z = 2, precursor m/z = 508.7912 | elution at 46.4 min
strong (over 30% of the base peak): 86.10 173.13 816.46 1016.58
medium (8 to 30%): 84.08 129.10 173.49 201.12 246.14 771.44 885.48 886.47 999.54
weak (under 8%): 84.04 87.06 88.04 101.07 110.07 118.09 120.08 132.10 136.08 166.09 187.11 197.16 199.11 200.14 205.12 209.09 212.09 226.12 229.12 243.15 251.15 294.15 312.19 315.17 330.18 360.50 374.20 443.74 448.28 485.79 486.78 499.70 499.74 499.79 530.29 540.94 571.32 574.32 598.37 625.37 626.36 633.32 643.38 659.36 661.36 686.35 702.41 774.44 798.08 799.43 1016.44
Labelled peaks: y1 +L at 132.10 | y2 +N at 246.14 | y3 +Q at 374.20 | y5 +SL at 574.32 | y6 +K at 702.41 | y7 +N at 816.46 | b2 +SL at 201.12 | b3 +N at 315.17 | b5 +KS at 530.29 | b6 +L at 643.38 | b7 +Q at 771.44 | b8 +N at 885.48 | y2-NH3 at 229.12 | y7-NH3 at 799.43 | b6-H2O at 625.37 | a2 at 173.13 | prec-H2O^2 at 499.79 | int(NK) at 243.15 | int(NKS) at 330.18 | imm Q-NH3 at 84.04 | imm K-NH3 at 84.08 | imm L/I at 86.10 | imm N at 87.06 | imm Q at 101.07
Suggested sequence: SLNKSLQNL
Match confidence: 99%
Modified residues: none
Molecular formula: C43H77N13O15
Calculated mass: 1015.5662 Da
Precursor error: +1.6 ppm
Backbone bonds with an ion: 7 of 8
Taxon: Homo sapiens
Precursor neutral mass: 1015.568 Da
Order not shown by the fragments: S1-L2

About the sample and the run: Organism: Homo sapiens. Sample details: run type: fraction series; strain: SK-N-MC expressing HLA-A*02:01; material: cells; health: Ewing sarcoma; treatment: untreated; extract: HLA class I peptides (bb7.2 immunoprecipitation); fraction: 8. Measurement was carried out with no protease digestion. The instrument was Orbitrap Fusion.